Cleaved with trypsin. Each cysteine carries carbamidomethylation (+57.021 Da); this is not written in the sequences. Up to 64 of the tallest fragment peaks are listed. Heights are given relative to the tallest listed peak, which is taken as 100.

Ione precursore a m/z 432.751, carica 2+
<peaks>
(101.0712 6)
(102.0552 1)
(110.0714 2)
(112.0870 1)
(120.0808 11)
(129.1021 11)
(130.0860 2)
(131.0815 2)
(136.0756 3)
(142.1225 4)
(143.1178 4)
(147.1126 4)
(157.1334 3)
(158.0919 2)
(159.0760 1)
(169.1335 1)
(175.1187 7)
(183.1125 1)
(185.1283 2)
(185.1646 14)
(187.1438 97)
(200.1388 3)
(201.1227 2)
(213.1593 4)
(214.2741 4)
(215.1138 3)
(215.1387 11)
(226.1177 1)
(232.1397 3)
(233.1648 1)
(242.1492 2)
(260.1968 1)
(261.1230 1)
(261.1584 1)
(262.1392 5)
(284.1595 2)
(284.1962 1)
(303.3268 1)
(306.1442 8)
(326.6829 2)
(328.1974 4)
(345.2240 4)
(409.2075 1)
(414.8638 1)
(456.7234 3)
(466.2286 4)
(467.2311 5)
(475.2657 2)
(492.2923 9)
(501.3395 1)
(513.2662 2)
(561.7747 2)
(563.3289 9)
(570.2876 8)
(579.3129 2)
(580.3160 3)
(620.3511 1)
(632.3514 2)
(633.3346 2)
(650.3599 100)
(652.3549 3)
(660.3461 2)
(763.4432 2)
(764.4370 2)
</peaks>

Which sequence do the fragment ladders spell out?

Precursor m/z 432.751 at 2+ works out to 863.487 Da neutral mass.

y series, reading in from the C-terminus, initial value water plus a proton (19.018):
y1 175.1187: +156.1009 = R
y2 232.1397: +57.0210 = G
y3 345.2240: +113.0843 = L/I
y4 492.2923: +147.0683 = F
y5 563.3289: +71.0366 = A
y6 650.3599: +87.0310 = S
y7 763.4432: +113.0833 = L/I
From the last y ion to the whole peptide (MH+): 101.05 = T

For the matched peptide, TISAFLGR, the calculated mass is 863.487 Da. The mass differences alone cannot distinguish L from I.

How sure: 0.99
Identified fragments:
ion	m/z
imm(R-NH3)	112.0870
imm(F)	120.0808
int. SA-CO	131.0815
y1-NH3	158.0919
int. SA	159.0760
y1	175.1187
int. IS-H2O	183.1125
a2	187.1438
int. IS	201.1227
y2-NH3	215.1138
b2	215.1387
y2	232.1397
int. FL-CO	233.1648
int. FL	261.1584
b3-H2O	284.1595
int. SAF	306.1442
y3-NH3	328.1974
y3	345.2240
y4-NH3	475.2657
y4	492.2923
y5	563.3289
y6-H2O	632.3514
y6-NH3	633.3346
y6	650.3599
y7	763.4432